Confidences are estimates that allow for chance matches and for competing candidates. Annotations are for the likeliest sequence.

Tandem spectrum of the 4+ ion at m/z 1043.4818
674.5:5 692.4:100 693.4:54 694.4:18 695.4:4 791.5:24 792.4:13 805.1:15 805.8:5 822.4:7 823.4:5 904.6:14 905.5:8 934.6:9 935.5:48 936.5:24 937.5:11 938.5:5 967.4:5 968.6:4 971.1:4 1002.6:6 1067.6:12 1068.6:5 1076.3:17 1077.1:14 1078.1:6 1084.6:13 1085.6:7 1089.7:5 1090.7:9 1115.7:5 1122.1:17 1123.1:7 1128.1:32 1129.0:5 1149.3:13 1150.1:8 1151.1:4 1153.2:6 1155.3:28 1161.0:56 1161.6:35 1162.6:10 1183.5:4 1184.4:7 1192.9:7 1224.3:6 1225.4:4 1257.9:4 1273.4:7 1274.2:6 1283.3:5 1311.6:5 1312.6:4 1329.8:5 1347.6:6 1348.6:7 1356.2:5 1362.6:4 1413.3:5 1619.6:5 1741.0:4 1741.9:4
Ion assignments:
ion	m/z
y6	692.4
y7	791.5
y8	904.6
y9	1067.6
b4	822.4
b5	935.5
b7	1161.6
b8	1347.6
b10++	805.1
b13++	934.6
b17++	1149.3
y7 M+1	792.4
y8 M+1	905.5
b5 M+1	936.5
y9 M+1	1068.6
b7 M+1	1162.6
Sequences that fit:
  [+304.2071]-C[+57.0215]VEELPEWNFDGSSTLQSEGSNSDMYLVPAAMFR 0.90
PTMs: a TMTpro tag on the N-terminus and carbamidomethylation on C1; Formula: C175[13C]7H273N43[15N]2O61S3; Precursor error: -0.0 ppm; Explained intensity: 43%; Bonds covered: 11 of 33; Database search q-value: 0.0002; Protein match: Glutamine synthetase (GLUL, P15104); Position in protein: 53-86; Precursor neutral mass: 4169.898 Da; Residues the ladder does not order: C1-E4, P6-E7, N9-F10, D11-S13, S14-Q17, S18-M25, P29-R34

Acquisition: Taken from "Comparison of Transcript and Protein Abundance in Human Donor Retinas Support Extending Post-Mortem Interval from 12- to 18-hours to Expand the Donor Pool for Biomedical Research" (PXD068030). Sample organism: Homo sapiens. Retina punches were lysed in SDS/TEAB by bead beating and sonication, then S-Trap trypsin digested and TMTpro 16-plex labelled. The mixture was split into 20 online high-pH fractions, then run on low-pH 140-min RP LC on an Orbitrap Eclipse with SPS-MS3. Recorded for this sample: material: retina (macular punch inferior to fovea); mixed in multiplex: post-mortem interval 12 h and 18 h, 7 donors; fraction: high pH fraction 27% acetonitrile. The digestion used trypsin. Spectra were recorded on Orbitrap Eclipse using CID fragmentation. Low-resolution MS/MS; allow 0.5 m/z on fragment masses.